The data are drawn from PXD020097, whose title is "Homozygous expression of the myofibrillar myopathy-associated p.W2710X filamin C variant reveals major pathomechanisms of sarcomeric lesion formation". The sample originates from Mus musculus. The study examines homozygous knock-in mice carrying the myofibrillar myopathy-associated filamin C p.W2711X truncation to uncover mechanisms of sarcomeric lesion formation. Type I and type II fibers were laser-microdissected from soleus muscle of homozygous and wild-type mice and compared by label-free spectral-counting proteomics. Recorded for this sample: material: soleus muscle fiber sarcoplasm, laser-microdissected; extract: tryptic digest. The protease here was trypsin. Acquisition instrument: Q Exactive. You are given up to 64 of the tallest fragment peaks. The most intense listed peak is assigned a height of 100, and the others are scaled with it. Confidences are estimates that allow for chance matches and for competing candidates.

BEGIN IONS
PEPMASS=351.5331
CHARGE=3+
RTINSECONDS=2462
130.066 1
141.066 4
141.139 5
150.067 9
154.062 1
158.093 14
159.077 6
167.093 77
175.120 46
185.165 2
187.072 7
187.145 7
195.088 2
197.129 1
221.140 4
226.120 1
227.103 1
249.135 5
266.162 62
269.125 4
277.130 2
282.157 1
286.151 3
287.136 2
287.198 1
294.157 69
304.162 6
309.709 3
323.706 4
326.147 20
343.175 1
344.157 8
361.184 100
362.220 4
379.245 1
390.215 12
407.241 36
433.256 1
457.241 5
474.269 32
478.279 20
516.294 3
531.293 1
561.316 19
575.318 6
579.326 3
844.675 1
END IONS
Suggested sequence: [Carbamidomethyl]-HVLATLGER (prob. 70%); alternatively H[Carbamidomethyl]VLATLGER (prob. 20%)
The fragments leave the site open.
Ions assigned, taking the likeliest candidate:
mz,ion
158.093,y1-NH3
159.077,internal GE-CO
167.093,a1
175.120,y1
187.072,internal GE
195.088,b1
266.162,a2
286.151,y2-H2O
287.136,y2-NH3
294.157,b2
304.162,y2
343.175,y3-H2O
344.157,y3-NH3
361.184,y3
379.245,a3
407.241,b3
457.241,y4-NH3
474.269,y4
478.279,b4
561.316,b5-H2O
575.318,y5
579.326,b5